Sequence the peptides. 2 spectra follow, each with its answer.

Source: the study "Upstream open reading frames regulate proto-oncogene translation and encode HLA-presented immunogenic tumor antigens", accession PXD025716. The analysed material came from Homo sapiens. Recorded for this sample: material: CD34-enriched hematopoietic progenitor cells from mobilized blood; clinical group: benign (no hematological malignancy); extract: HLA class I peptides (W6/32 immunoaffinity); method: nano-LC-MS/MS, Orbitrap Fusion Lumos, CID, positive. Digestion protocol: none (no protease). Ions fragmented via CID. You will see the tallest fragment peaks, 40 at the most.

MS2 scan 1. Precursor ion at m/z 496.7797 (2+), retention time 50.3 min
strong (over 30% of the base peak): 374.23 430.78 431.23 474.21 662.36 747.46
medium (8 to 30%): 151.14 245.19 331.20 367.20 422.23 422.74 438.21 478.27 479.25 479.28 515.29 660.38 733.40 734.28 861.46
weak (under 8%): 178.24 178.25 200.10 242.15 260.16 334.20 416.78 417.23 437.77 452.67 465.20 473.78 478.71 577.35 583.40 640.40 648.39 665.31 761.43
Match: SRSALFAQL, very high, 99%
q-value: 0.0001
Annotated peaks: 431.23: b8++ | 662.36: b6 | 733.40: b7 | 861.46: b8 | 515.29: b5 | 367.20: b7++ | 422.23: b8-H2O++ | 478.27: y4 | 331.20: y3 | 260.16: y2 | 242.15: y2-H2O

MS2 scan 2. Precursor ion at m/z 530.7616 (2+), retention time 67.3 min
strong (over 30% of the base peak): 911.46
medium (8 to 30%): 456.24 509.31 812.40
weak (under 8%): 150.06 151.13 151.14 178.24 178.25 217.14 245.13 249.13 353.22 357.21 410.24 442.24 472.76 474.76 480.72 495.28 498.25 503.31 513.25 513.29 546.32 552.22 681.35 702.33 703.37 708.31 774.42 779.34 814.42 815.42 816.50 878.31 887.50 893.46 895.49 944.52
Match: LPAAGVGDMVM, very high, 99%
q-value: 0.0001
Annotated peaks: 911.46: b10 | 812.40: b9 | 509.31: b6 | 552.22: y5 | 249.13: y2 | 893.46: b10-H2O | 708.31: y7 | 353.22: b4 | 681.35: b8 | 150.06: y1 | 410.24: b5 | 779.34: y8